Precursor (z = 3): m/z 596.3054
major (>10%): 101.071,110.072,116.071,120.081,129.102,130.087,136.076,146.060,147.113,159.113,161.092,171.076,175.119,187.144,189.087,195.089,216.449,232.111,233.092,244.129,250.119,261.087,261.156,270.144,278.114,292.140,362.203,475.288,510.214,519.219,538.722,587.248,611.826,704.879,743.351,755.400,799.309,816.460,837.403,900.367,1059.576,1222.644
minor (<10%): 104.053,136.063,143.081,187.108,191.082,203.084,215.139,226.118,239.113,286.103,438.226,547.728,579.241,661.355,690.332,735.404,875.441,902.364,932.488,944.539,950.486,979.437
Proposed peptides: {"NYTSVYDKNNLLTNK": "99%"}
Modified residues: none; Molecular formula: C78H123N21O27; Explained intensity: 52%; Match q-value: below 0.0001; Measured neutral mass: 1785.894 Da
Peak identities: 129.10 (y1-H2O) | 130.09 (y1-NH3) | 136.08 (imm Y) | 147.11 (y1) | 159.11 (int. SV-CO) | 161.09 (int. TS-CO) | 171.08 (int. TS-H2O) | 187.11 (int. SV) | 187.14 (int. LT-CO) | 189.09 (int. TS) | 215.14 (int. LT) | 244.13 (y2-NH3) | 250.12 (a2) | 261.09 (b2-NH3) | 261.16 (y2) | 278.11 (b2) | 362.20 (y3) | 475.29 (y4) | 611.83 (y10++) | 661.36 (y11++) | 704.88 (y12++) | 755.40 (y13++) | 816.46 (y7) | 1059.58 (y9) | 1222.64 (y10)

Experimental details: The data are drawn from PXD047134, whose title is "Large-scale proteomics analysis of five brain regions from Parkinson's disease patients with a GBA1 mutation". The sample was obtained from Homo sapiens. Conditions of this sample: material: brain tissue; clinical group: control. Peptides were produced with trypsin as the protease. The spectra come from Q Exactive HF, and fragmentation was by HCD.